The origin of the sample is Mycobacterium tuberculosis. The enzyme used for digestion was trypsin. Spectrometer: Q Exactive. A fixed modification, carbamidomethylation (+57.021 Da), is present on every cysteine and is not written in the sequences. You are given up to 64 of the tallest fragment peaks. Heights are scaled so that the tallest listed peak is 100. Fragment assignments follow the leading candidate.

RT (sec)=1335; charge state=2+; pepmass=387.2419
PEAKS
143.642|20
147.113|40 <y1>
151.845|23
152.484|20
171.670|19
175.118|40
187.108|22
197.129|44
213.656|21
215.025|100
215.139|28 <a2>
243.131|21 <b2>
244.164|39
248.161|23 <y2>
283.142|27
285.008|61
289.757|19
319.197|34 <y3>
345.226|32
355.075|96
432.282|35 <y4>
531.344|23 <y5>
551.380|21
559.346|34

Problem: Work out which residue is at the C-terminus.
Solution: Lysine, K.

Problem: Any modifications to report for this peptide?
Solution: No, none.

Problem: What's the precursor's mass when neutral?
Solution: 772.469 Da; that is (m/z − 1.00728) times 2.

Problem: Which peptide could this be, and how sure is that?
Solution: ELVIATK
Assignment confidence: almost certain